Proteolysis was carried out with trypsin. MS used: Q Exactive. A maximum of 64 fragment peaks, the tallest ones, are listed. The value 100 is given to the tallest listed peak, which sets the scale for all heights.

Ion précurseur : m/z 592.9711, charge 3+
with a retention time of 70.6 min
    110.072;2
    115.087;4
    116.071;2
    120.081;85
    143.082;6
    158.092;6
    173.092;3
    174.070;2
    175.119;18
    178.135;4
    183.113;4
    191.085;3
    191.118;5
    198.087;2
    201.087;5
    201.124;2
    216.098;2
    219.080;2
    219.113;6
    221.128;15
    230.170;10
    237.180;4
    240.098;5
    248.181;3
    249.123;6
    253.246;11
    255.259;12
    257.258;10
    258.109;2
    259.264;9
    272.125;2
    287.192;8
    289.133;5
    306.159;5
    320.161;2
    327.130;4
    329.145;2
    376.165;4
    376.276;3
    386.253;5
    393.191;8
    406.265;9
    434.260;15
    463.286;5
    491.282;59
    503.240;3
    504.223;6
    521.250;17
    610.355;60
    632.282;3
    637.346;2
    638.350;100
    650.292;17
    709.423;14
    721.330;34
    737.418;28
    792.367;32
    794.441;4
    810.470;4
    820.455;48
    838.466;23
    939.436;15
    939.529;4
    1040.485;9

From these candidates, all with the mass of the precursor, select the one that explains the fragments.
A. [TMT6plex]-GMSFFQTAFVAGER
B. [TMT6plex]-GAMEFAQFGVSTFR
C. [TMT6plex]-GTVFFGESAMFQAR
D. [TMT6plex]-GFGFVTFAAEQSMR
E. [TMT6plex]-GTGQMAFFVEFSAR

[TMT6plex]-GFGFVTFAAEQSMR, labeled D. The number of matched b and y ions is 2 for A, 2 for B, 4 for C, 15 for D and 2 for E.

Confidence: firm, 99%
What each peak is:
115.087	int AA-CO
120.081	imm F
143.082	int AA
158.092	y1-NH3
173.092	int AE-CO
175.119	y1
183.113	int VT-H2O
191.085	int SM-CO
191.118	int FA-CO
198.087	int QS-H2O
201.087	int AE
201.124	int VT
216.098	int QS
219.080	int SM
219.113	int FA
221.128	int TF-CO
230.170	whole tag
240.098	int EQ-H2O
249.123	int TF
258.109	int EQ
272.125	int AAE
287.192	b1
289.133	y2-NH3
306.159	y2
320.161	int TFA
329.145	int AEQ
376.165	y3-NH3
393.191	y3
406.265	a2
434.260	b2
463.286	a3
491.282	b3
503.240	y4-H2O
504.223	y4-NH3
521.250	y4
610.355	a4
632.282	y5-H2O
638.350	b4
650.292	y5
709.423	a5
721.330	y6
737.418	b5
792.367	y7
810.470	a6
820.455	b6-H2O
838.466	b6
939.436	y8
1040.485	y9